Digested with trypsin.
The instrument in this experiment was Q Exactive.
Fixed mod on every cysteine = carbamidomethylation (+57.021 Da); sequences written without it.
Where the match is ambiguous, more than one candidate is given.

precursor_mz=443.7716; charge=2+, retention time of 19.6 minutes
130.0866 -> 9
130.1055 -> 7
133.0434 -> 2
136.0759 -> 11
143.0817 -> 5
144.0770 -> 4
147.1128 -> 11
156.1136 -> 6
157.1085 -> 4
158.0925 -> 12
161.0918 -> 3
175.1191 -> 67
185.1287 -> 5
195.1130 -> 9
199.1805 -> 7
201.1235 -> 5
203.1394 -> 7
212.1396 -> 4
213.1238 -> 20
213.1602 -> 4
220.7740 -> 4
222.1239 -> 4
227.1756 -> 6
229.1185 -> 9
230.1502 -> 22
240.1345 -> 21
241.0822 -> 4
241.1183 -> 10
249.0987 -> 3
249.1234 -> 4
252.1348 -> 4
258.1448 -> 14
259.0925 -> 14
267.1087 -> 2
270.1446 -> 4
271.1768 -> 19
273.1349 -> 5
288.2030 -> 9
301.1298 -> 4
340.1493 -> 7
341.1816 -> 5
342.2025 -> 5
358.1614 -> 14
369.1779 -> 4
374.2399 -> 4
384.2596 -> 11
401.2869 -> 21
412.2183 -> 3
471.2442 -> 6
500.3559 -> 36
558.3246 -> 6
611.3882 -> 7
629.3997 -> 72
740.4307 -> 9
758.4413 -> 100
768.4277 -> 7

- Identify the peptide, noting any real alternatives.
  - KEEVLIR | 99%

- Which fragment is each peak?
  157.11 -> y1-H2O; 158.09 -> y1-NH3; 175.12 -> y1; 199.18 -> int. LI-CO; 201.12 -> int. EV-CO; 213.16 -> int. VL; 227.18 -> int. LI; 229.12 -> int. EV; 230.15 -> a2; 240.13 -> b2-H2O; 241.08 -> int. EE-H2O; 241.12 -> b2-NH3; 258.14 -> b2; 259.09 -> int. EE; 271.18 -> y2-NH3; 288.20 -> y2; 340.15 -> int. EEV-H2O; 342.20 -> int. EVL; 358.16 -> int. EEV; 369.18 -> b3-H2O; 384.26 -> y3-NH3; 401.29 -> y3; 471.24 -> int. EEVL; 500.36 -> y4; 611.39 -> y5-H2O; 629.40 -> y5; 740.43 -> y6-H2O; 758.44 -> y6

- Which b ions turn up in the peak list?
  b2.

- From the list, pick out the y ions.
  y1, y2, y3, y4, y5 and y6.